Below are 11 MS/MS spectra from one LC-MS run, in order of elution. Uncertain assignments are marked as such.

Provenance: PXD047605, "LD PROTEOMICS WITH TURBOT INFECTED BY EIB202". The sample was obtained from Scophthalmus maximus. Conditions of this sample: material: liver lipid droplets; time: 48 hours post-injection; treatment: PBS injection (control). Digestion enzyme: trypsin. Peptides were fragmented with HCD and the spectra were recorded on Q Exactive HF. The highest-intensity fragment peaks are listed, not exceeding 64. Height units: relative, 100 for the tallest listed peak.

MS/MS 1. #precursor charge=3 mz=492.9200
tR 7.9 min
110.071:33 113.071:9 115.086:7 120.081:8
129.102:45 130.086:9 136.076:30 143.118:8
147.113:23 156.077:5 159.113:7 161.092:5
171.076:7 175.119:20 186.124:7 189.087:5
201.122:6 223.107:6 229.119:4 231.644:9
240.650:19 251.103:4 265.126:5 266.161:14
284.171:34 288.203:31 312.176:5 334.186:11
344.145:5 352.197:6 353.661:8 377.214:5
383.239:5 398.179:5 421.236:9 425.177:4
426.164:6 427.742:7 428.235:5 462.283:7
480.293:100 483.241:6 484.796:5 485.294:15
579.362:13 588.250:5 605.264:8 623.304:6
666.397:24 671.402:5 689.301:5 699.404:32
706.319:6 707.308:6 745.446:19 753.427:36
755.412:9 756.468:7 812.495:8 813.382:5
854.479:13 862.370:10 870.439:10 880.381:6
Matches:
1) Q(deam)SRSYTSSVPVHK: 85%
Calculated monoisotopic mass: 1475.7369 Da
Labelled peaks: 147.113 is y1; 284.171 is y2; 383.239 is y3; 480.293 is y4; 240.650 is y4 2+; 579.362 is y5; 666.397 is y6; 753.427 is y7; 377.214 is y7 2+; 854.479 is y8; 427.742 is y8 2+; 129.102 is y1-H2O; 130.086 is y1-NH3; 266.161 is y2-H2O; 462.283 is y4-H2O; 605.264 is b5-H2O; 706.319 is b6-H2O; 707.308 is b6-NH3; 353.661 is b6-H2O 2+; 880.381 is b8-H2O; 189.087 is a2; 223.107 is int SY-CO; 251.103 is int SY; 334.186 is int PVH; 110.071 is H immonium; 136.076 is Y immonium

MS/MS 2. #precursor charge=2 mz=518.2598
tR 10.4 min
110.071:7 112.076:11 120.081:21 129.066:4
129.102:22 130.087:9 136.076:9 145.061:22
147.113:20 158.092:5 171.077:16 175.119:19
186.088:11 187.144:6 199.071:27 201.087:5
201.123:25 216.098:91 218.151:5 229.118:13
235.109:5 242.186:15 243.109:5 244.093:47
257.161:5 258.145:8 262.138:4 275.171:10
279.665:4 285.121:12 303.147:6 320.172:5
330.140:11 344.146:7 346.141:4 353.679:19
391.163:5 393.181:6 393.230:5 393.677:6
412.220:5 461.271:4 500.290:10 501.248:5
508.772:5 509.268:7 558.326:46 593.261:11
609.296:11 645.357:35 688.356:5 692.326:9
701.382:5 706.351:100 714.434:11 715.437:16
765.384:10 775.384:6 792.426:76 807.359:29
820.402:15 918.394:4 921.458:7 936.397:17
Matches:
1) (cam)-GEFSPSVQK: 65%
2) GE(cam)FSPSVQK: 5%
Localization is not certain.
Labelled peaks for the first candidate: 147.113 is y1; 275.171 is y2; 461.271 is y4; 558.326 is y5; 279.665 is y5 2+; 645.357 is y6; 792.426 is y7; 244.093 is b2; 391.163 is b3; 129.102 is y1-H2O; 130.087 is y1-NH3; 257.161 is y2-H2O; 258.145 is y2-NH3; 216.098 is a2; 412.220 is int PSVQ; 120.081 is F immonium

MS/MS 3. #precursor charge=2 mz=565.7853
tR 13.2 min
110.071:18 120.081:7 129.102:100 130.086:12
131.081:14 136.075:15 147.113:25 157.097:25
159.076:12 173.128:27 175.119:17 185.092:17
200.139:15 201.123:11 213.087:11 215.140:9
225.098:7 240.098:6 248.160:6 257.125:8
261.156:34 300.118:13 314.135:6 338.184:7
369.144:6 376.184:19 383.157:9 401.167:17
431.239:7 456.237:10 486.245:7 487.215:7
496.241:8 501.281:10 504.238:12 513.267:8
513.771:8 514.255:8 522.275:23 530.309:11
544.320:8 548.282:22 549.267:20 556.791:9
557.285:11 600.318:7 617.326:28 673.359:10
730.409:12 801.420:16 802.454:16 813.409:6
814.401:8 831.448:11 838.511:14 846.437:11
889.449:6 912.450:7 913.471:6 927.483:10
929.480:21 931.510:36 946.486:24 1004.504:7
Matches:
1) SPDTILQNDK: 55%
2) SPDTILQN(deam)NK: 25%
3) SPDTILENNK: 5%
Another sequence also explains some of the peaks.
Labelled peaks for the first candidate: 147.113 is y1; 376.184 is y3; 504.238 is y4; 617.326 is y5; 730.409 is y6; 831.448 is y7; 946.486 is y8; 522.275 is y9 2+; 185.092 is b2; 300.118 is b3; 401.167 is b4; 514.255 is b5; 129.102 is y1-H2O; 130.086 is y1-NH3; 487.215 is y4-NH3; 513.267 is y9-H2O 2+; 383.157 is b4-H2O; 496.241 is b5-H2O; 157.097 is a2; 556.791 is precursor-H2O 2+; 557.285 is precursor-NH3 2+; 314.135 is int PDT; 513.771 is y9-H2O 2+ isotope

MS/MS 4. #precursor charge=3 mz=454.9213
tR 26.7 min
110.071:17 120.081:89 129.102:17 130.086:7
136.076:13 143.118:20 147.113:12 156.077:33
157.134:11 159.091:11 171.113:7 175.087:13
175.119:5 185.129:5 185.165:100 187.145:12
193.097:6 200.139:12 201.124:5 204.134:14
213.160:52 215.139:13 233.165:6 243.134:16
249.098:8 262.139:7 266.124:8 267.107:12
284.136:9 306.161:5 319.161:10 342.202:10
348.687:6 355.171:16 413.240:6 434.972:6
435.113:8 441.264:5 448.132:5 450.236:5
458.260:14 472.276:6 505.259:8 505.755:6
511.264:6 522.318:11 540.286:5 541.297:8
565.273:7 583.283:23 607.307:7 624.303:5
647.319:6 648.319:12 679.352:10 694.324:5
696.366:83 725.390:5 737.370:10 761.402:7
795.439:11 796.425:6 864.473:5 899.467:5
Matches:
1) EHIAPSVGIPVDK isolated at M+1: 60%
Labelled peaks: 147.113 is y1; 262.139 is y2; 458.260 is y4; 267.107 is b2; 129.102 is y1-H2O; 130.086 is y1-NH3; 249.098 is b2-H2O; 110.071 is H immonium

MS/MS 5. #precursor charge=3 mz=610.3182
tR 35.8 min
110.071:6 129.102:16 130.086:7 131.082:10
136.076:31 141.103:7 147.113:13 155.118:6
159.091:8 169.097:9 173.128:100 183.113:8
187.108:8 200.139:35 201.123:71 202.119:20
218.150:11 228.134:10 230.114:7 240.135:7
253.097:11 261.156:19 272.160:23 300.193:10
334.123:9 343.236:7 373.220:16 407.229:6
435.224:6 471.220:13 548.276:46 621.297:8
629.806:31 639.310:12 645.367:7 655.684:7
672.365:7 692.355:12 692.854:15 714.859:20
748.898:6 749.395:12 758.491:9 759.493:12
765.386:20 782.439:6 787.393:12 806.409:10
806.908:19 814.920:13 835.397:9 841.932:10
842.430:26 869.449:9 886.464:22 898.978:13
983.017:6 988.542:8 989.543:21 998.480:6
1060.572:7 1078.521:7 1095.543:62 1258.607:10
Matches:
1) SIVTGLYPESHGIVDNK: 99%
Calculated monoisotopic mass: 1827.9367 Da
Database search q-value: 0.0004
Cleavage: one end was not made by the enzyme
Labelled peaks: 147.113 is y1; 261.156 is y2; 131.082 is y2 2+; 869.449 is y8; 435.224 is y8 2+; 998.480 is y9; 1095.543 is y10; 548.276 is y10 2+; 1258.607 is y11; 629.806 is y11 2+; 714.859 is y13 2+; 765.386 is y14 2+; 814.920 is y15 2+; 201.123 is b2; 300.193 is b3; 841.932 is b16 2+; 129.102 is y1-H2O; 130.086 is y1-NH3; 1078.521 is y10-NH3; 621.297 is y11-NH3 2+; 806.409 is y15-NH3 2+; 183.113 is b2-H2O; 173.128 is a2; 272.160 is int TGL; 110.071 is H immonium; 136.076 is Y immonium; 806.908 is y15-NH3 2+ isotope

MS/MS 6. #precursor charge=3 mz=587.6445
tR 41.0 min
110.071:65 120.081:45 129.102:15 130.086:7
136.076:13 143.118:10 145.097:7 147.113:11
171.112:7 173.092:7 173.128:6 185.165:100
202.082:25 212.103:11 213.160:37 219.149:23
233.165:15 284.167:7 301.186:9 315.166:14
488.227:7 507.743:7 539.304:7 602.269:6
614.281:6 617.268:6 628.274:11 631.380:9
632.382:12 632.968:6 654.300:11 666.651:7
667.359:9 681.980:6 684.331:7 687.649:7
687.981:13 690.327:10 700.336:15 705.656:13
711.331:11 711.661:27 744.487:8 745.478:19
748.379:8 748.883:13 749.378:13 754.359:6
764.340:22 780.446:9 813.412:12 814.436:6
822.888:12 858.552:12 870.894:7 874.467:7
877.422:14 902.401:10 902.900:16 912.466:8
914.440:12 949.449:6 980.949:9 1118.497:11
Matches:
1) FVQEESFLLQHNIR isolated at M+1: 60%
Labelled peaks: 539.304 is y4; 667.359 is y5; 780.446 is y6; 748.379 is y12-H2O 2+; 748.883 is y12-NH3 2+; 219.149 is a2; 110.071 is H immonium; 120.081 is F immonium

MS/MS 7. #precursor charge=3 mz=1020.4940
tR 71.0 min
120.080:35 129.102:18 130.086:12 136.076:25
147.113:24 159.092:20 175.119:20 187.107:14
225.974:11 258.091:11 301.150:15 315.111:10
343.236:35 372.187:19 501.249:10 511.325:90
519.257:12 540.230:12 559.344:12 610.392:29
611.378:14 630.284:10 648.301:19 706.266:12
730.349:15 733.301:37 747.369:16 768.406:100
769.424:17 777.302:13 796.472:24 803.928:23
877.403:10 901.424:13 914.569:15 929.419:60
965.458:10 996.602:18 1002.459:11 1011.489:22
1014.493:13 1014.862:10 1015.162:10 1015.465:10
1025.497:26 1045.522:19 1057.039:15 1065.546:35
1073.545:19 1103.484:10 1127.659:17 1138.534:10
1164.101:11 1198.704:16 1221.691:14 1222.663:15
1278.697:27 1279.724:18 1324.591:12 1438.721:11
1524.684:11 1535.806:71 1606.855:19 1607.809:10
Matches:
1) M(ox)ADHYVPVPGGTNNN(deam)NYANVELILDIAK: 20%
2) M(ox)ADHYVPVPGGTNNNNYANVELILDIAK isolated at M+1: 15%
3) M(ox)ADHYVPVPGGTNN(deam)NNYANVELILDIAK: 15%
4) M(ox)ADHYVPVPGGTNNNN(deam)YANVELILDIAK: 15%
Deamidation and a 13C precursor both add about 1 Da.
Labelled peaks for the first candidate: 147.113 is y1; 559.344 is y5; 914.569 is y8; 1127.659 is y10; 1198.704 is y11; 1164.101 is y22 2+; 733.301 is b6; 929.419 is b8; 129.102 is y1-H2O; 130.086 is y1-NH3; 996.602 is y9-NH3; 1057.039 is y20-H2O 2+; 901.424 is a8; 1014.493 is precursor-H2O 3+; 136.076 is Y immonium

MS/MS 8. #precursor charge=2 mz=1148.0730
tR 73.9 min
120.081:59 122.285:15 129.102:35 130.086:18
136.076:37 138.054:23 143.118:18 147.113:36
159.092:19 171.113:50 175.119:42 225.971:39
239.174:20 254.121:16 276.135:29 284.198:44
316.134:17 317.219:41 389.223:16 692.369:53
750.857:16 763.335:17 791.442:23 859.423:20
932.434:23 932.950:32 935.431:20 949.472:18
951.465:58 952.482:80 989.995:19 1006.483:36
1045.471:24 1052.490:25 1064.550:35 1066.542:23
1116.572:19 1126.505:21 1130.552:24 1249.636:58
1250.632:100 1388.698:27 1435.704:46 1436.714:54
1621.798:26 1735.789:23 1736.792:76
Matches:
1) VAIFQN(deam)GQWGQIC(cam)VNNFGLK isolated at M+1: 70%
2) VAIFQNGQ(deam)WGQIC(cam)VNNFGLK isolated at M+1: 15%
Labelled peaks for the first candidate: 147.113 is y1; 317.219 is y3; 692.369 is y6; 791.442 is y7; 951.465 is y8; 1064.550 is y9; 1249.636 is y11; 1435.704 is y12; 1735.789 is y15; 932.434 is y16 2+; 171.113 is b2; 284.198 is b3; 859.423 is b8; 129.102 is y1-H2O; 130.086 is y1-NH3; 143.118 is a2; 120.081 is F immonium; 159.092 is W immonium; 1250.632 is y11 isotope; 1436.714 is y12 isotope; 1736.792 is y15 isotope

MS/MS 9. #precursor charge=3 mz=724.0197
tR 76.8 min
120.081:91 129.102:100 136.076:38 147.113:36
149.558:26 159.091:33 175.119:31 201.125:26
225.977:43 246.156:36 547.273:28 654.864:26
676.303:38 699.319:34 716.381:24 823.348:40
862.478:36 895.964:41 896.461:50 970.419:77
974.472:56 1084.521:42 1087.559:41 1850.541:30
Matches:
1) FKPMGDLGQILFM(ox)EWDAR: 85%
Calculated monoisotopic mass: 2169.0387 Da
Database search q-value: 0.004
Cleavage: one end was not made by the enzyme
Labelled peaks: 175.119 is y1; 246.156 is y2; 547.273 is y4; 823.348 is y6; 970.419 is y7; 676.303 is b6; 974.472 is b9; 1087.559 is b10; 120.081 is F immonium; 159.091 is W immonium

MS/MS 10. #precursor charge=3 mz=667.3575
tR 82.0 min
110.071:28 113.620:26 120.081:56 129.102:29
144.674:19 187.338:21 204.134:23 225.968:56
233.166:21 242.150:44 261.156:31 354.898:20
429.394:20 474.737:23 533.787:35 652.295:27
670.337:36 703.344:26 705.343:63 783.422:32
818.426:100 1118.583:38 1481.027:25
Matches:
1) LQAELDIVNSVLSEVE(cam)GK: 20%
2) LQAELDIVNSVLSE(cam)VEGK: 15%
Localization is not certain.
Labelled peaks for the first candidate: 204.134 is y2; 705.343 is y6; 818.426 is y7; 1118.583 is y10; 242.150 is b2; 670.337 is b6; 783.422 is b7; 129.102 is y1-H2O

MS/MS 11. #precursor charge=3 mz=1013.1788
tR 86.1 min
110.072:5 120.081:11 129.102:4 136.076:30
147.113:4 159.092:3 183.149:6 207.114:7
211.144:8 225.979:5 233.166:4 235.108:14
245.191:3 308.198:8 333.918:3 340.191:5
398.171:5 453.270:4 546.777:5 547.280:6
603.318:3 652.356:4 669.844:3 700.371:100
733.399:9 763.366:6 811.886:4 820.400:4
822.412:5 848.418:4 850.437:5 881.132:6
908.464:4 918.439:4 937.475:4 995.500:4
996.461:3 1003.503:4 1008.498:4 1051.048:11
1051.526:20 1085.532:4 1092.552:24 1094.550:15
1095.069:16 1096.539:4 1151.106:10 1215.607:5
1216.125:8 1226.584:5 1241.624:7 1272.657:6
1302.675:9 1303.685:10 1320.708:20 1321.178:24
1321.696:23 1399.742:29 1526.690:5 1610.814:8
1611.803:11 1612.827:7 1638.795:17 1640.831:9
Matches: none found